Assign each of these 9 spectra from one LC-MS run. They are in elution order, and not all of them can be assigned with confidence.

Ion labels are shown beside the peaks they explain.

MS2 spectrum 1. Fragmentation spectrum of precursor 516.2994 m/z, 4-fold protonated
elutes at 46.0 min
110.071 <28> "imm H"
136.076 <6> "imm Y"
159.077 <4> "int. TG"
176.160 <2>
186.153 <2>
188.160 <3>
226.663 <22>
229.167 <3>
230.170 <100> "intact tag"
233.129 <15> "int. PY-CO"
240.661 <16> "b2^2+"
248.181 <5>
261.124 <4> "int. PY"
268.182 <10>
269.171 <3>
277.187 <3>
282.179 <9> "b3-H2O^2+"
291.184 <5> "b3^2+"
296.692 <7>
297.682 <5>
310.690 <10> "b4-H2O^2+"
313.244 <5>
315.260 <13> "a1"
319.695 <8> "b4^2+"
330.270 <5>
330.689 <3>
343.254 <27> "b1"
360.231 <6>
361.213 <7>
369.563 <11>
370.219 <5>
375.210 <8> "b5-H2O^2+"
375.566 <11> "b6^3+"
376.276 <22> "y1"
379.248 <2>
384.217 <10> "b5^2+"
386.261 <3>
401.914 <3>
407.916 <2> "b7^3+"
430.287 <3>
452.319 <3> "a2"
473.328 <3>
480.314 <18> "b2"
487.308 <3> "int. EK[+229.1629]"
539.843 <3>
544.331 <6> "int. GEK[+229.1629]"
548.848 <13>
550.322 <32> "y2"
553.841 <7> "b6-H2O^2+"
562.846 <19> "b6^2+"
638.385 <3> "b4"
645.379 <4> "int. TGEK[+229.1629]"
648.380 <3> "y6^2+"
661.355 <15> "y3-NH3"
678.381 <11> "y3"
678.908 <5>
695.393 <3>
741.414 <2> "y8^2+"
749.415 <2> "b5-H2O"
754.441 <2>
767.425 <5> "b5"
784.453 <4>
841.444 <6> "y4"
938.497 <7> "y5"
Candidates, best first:
- [+229.1629]-IHTGEK[+229.1629]PYQC[+71.0371]K[+229.1629]: medium, 75%
- [+229.1629]-LHTGEK[+229.1629]PYQC[+71.0371]K[+229.1629]: very low, 15%
These differ only by I and L, which have the same mass.

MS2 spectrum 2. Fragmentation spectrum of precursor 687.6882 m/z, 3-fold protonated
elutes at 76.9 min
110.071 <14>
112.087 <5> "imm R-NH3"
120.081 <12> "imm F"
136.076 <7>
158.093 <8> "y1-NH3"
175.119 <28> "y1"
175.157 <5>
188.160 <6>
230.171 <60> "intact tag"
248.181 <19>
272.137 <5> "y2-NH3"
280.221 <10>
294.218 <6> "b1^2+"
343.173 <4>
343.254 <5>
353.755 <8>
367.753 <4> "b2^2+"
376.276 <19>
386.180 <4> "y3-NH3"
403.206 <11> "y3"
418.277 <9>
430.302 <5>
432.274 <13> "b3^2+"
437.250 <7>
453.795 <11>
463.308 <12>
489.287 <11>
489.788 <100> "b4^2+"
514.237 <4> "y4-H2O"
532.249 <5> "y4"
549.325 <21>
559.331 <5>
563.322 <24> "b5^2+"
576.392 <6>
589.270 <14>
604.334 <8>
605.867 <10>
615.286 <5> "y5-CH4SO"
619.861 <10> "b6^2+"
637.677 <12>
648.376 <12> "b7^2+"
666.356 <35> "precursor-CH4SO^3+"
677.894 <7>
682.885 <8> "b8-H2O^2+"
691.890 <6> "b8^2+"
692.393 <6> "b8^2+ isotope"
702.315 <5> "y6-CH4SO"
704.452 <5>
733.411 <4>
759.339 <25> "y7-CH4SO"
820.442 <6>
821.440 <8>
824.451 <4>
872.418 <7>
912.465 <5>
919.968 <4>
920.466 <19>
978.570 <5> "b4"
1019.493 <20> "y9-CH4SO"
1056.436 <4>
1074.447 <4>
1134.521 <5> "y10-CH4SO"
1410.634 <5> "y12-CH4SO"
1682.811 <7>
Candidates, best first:
- [+229.1629]-K[+229.1629]FEDFLGSM[+15.9949]ENNR: high, 99%
Monoisotopic mass: 2060.0403 Da
Matched intensity: 58%
Protein's organism: Homo sapiens

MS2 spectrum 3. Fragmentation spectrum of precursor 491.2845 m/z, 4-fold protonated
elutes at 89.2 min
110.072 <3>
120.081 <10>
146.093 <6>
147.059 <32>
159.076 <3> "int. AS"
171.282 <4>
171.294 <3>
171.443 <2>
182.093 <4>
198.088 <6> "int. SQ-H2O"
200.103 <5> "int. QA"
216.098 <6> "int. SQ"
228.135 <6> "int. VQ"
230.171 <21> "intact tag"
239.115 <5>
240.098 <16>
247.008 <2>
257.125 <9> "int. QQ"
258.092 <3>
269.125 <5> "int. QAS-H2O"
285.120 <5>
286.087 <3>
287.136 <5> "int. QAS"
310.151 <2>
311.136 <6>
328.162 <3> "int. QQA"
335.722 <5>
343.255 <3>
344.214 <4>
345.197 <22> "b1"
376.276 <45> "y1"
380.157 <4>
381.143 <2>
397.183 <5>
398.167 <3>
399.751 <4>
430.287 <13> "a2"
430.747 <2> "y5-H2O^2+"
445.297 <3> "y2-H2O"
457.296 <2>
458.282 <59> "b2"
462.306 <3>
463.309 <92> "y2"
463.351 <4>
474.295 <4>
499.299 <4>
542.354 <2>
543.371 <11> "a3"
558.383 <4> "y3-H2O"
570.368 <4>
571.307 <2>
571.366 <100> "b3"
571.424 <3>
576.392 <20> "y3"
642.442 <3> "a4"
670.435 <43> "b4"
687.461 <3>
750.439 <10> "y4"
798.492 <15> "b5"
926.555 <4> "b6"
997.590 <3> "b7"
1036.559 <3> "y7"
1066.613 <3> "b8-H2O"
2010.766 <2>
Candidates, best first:
- [+229.1629]-DLLVQQASQC[+71.0371]LSK[+229.1629]: fairly high, 90%
Protein's organism: Homo sapiens

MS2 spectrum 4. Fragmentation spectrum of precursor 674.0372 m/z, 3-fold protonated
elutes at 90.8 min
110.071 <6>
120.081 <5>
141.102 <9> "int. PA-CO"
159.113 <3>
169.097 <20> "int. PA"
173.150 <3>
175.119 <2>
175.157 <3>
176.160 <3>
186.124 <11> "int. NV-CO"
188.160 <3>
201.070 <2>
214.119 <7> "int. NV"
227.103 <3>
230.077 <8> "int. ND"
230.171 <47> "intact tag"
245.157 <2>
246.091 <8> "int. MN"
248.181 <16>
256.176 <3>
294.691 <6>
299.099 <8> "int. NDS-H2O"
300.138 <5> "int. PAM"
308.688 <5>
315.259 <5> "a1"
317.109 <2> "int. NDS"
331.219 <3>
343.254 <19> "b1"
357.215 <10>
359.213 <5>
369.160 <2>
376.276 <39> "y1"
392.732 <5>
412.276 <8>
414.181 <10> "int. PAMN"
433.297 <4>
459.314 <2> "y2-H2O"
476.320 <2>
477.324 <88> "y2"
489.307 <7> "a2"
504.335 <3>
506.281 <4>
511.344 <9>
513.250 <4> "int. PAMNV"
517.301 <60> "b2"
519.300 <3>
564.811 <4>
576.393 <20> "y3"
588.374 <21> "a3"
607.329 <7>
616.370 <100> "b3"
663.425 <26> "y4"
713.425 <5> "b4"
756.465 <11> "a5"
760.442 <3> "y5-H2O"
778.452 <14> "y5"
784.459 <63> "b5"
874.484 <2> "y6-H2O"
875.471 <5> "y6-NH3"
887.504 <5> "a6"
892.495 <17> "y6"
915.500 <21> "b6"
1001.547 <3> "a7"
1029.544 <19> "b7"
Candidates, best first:
- [+229.1629]-LC[+71.0371]VPAMNVNDSVTK[+229.1629]: fairly high, 90%

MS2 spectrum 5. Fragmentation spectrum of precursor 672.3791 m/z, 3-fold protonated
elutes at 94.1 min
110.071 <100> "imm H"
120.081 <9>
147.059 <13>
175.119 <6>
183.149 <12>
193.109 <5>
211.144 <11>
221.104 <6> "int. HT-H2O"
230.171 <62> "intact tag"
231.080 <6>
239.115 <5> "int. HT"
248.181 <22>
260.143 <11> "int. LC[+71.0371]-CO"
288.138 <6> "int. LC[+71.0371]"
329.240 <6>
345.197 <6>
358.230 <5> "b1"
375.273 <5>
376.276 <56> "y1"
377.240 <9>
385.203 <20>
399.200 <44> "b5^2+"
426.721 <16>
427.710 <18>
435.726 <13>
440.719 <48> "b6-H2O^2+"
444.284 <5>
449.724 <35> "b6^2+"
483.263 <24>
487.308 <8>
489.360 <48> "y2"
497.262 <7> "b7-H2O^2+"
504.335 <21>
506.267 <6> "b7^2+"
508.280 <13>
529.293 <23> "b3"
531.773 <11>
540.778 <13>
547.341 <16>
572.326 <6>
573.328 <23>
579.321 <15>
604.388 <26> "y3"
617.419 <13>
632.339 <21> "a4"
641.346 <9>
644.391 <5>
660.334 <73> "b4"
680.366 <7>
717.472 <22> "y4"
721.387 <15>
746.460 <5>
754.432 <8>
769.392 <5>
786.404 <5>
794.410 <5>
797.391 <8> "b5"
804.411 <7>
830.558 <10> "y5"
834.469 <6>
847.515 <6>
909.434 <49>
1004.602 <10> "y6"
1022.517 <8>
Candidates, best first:
- [+229.1629]-QNGMHTLC[+71.0371]LLDIK[+229.1629]: fairly high, 90%
Protein's organism: Homo sapiens

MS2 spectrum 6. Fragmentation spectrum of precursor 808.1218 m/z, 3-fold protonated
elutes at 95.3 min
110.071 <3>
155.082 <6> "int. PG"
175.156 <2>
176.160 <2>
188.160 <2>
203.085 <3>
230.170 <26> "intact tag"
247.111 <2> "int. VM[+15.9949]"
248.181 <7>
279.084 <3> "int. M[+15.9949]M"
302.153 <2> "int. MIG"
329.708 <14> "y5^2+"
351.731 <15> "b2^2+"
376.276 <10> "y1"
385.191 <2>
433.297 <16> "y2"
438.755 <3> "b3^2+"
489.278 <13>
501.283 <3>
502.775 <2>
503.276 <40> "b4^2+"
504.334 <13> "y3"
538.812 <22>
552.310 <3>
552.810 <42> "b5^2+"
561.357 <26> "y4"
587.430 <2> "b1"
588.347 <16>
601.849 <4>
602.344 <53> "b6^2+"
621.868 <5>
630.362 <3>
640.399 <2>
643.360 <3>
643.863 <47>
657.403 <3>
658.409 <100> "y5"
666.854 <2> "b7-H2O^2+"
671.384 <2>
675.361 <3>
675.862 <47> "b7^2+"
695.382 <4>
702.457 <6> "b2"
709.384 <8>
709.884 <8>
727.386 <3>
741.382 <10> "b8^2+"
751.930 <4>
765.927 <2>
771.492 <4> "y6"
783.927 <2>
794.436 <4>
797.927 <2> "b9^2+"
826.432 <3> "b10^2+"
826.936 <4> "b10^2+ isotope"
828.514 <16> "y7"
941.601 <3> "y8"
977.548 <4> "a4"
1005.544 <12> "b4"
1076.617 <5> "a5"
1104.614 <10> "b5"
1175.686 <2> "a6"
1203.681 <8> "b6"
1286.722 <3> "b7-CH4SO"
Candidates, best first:
- [+229.1629]-K[+229.1629]DC[+71.0371]EVVM[+15.9949]MIGLPGAGK[+229.1629]: fairly high, 85%
Protein's organism: Homo sapiens

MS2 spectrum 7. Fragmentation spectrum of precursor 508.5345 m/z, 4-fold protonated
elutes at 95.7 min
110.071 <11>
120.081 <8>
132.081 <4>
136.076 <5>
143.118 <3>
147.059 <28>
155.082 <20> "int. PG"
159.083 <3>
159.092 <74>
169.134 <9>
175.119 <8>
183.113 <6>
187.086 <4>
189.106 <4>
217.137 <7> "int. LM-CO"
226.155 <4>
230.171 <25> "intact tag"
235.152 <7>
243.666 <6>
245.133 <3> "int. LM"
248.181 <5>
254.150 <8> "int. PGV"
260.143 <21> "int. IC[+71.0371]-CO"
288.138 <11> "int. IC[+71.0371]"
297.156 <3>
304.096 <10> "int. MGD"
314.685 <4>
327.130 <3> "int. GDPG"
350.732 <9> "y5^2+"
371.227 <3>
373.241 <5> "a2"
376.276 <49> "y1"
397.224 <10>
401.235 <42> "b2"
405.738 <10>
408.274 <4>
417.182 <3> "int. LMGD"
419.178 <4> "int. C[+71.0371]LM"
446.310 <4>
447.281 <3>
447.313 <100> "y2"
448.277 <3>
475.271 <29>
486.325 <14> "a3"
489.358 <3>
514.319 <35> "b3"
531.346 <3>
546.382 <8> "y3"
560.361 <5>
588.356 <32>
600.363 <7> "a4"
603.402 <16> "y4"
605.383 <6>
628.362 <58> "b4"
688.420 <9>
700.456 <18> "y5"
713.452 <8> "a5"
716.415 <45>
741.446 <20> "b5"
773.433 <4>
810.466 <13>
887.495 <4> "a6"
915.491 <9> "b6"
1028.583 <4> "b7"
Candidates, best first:
- [+229.1629]-GNINIC[+71.0371]LMGDPGVAK[+229.1629]: fairly high, 90%
Protein's organism: Homo sapiens

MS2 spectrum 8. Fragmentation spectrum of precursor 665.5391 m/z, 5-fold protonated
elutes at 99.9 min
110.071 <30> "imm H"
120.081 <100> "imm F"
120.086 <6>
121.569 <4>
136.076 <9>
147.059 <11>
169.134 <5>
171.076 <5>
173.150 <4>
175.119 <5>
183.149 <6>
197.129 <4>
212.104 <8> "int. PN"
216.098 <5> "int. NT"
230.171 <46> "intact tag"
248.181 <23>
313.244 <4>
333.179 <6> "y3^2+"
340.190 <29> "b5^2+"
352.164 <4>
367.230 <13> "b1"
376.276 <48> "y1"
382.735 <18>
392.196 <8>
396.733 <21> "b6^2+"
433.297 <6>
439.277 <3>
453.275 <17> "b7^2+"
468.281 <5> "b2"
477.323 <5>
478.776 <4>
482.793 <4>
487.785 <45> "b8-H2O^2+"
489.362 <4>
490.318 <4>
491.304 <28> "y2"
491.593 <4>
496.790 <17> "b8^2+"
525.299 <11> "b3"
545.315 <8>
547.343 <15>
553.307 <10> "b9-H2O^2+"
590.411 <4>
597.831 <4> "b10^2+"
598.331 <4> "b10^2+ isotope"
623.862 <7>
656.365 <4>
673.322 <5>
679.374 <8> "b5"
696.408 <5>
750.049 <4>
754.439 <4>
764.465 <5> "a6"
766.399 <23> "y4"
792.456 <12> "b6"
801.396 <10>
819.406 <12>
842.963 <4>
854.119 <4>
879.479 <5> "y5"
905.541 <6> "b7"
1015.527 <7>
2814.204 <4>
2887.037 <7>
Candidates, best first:
- [+229.1629]-HTGPGLLSMANSGPNTNGSQFFLTC[+71.0371]DK[+229.1629]: fairly high, 90%
Protein's organism: Homo sapiens

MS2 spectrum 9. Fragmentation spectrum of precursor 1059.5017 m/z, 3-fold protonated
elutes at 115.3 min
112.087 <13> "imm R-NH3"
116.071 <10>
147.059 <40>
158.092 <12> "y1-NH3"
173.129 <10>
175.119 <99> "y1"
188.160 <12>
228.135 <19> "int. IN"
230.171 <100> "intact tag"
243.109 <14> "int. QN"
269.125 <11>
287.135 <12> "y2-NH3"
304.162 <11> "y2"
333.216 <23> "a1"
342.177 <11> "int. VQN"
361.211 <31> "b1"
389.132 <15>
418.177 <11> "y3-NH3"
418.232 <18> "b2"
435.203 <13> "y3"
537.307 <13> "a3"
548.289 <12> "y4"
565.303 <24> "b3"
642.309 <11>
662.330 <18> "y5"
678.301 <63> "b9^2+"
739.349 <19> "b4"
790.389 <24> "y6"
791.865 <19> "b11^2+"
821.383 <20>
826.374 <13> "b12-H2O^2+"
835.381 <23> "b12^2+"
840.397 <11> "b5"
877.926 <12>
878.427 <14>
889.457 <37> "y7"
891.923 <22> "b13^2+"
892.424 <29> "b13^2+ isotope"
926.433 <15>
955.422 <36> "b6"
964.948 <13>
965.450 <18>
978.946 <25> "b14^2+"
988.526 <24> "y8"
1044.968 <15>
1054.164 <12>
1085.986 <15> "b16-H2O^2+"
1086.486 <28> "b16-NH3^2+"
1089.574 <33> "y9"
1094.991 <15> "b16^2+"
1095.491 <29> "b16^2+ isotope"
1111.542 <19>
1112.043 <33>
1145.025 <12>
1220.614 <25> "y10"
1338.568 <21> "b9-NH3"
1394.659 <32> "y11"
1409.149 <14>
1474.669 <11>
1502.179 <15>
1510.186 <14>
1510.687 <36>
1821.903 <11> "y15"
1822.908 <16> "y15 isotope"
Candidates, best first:
- [+229.1629]-MGFC[+71.0371]TDREDINSLC[+71.0371]MTVVQNLMER: fairly high, 90%
Protein's organism: Homo sapiens

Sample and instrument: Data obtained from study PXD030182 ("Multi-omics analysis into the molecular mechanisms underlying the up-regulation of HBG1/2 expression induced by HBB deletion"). Derived from Homo sapiens. FASP trypsin digestion, 6-plex TMT labelling, HPLC peptide fractionation, TiO2 phosphopeptide enrichment; nano-LC (EASY-nLC 1000) C18 gradient with formic acid/acetonitrile, Orbitrap Exploris 480, DDA top-15 HCD. The sample: strain: HUDEP2; material: cells; mixed conditions: wild type and HBB knockout. The peptides come from proteins digested with trypsin. Frag. method: HCD.